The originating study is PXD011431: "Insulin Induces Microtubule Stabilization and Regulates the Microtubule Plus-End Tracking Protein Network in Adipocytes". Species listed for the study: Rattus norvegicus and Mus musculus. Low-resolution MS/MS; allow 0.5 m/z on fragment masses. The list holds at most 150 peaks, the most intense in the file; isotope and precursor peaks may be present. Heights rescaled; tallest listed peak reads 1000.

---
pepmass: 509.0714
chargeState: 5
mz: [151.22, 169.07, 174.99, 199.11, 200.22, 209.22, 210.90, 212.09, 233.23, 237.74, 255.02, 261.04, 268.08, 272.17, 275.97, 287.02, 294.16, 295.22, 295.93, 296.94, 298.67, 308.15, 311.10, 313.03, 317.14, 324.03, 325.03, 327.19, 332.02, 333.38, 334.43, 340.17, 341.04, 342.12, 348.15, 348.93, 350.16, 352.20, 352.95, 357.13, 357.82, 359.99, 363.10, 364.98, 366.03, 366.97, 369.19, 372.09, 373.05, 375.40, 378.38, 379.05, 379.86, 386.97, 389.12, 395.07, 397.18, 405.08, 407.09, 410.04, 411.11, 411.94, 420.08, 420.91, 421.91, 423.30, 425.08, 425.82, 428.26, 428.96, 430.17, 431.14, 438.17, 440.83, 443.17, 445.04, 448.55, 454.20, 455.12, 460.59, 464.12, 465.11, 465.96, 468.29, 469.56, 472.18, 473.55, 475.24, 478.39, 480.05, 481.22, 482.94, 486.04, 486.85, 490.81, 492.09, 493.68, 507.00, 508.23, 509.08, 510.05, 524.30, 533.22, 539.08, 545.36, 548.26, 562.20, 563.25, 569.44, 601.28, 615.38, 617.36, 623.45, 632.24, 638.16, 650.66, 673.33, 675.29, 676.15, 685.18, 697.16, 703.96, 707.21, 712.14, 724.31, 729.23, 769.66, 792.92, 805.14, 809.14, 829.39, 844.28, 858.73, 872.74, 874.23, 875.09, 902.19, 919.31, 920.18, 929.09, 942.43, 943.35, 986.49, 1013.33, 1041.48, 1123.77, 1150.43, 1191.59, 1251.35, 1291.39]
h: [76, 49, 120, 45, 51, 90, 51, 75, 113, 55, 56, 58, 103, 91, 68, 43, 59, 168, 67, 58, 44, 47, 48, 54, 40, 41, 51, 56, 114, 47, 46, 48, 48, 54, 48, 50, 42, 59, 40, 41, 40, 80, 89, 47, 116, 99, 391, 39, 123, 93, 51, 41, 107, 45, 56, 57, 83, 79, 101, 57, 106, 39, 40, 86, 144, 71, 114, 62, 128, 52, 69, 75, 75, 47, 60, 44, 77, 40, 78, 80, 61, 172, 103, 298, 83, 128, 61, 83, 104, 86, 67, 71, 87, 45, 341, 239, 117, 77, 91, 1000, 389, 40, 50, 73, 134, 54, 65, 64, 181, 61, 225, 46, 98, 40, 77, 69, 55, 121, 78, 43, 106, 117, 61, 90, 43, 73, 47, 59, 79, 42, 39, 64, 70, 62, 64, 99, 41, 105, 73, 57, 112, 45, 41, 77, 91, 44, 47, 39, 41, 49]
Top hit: DLHVPIPAVAEM[+15.9949]NPNVNVFVPPR (confidence 99%)
Modified residues: oxidation on M12 | Elemental formula: C115H181N31O32S | Theoretical neutral mass: 2540.3210 Da | Precursor error: -0.1 ppm | Cleavages seen: 11 of 22 | Observed mass: 2540.321 Da | Order taken from the database: D1-H3, P7-V9, A10-P14, N15-V18
What each peak is:
174.99,y1+
272.17,y2+
369.19,y3+
468.29,y4+
615.38,y5+
1041.48,y9+
366.03,b3+
465.11,b4+
562.20,b5+
675.29,b6+
942.43,b9+
472.18,b9++
255.02,y2-NH3+
943.35,b9+ 13C